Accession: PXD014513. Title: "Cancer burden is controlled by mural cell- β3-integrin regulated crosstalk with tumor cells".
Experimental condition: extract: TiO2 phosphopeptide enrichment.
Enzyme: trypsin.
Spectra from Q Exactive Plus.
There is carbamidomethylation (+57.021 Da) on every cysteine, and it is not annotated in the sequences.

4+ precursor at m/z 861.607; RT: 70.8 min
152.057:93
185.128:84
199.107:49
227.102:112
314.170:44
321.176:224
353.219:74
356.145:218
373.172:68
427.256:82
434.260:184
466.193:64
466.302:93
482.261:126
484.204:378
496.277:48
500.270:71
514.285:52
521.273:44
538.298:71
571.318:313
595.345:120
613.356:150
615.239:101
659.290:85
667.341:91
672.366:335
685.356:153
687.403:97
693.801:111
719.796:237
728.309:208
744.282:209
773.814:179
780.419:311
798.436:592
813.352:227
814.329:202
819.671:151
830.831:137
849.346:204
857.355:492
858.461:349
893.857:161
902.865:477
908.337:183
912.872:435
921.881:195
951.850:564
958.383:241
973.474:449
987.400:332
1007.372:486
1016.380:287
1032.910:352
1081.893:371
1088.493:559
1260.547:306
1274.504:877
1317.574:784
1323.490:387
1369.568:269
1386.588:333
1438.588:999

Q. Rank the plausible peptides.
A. IALESVGQPEEQMESGNCS(ph)GGDDDWTHLSSK (confident)

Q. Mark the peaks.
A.
1274.504,y23-H3PO4 2+
1317.574,y12
798.436,b8
951.850,y17 2+
1088.493,y9
857.355,prec-NH3 4+
1007.372,y18-H2O 2+
902.865,y17-H3PO4 2+
973.474,y8
1323.490,y23 2+
484.204,int(QPEE)
1081.893,y19 2+
1032.910,y19-H3PO4 2+
672.366,y6
1386.588,y13-H3PO4
571.318,y5
780.419,b8-H2O
1260.547,y11
1016.380,y18 2+
321.176,y3
356.145,int(PEE)
744.282,int(PEEQME)
434.260,y4
908.337,y16 2+
773.814,y14-H3PO4 2+
613.356,b6
830.831,y15-H3PO4 2+
595.345,b6-H2O
227.102,int(PE)
693.801,y13-H3PO4 2+
659.290,y12 2+
185.128,b2
427.256,b4
373.172,int(ESVG)
514.285,b5
199.107,int(PE-CO)
496.277,b5-H2O
314.170,int(ALE)

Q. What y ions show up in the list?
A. y3, y4, y5, y6, y8, y9, y11, y12, y16, y17, y18, y19 and y23.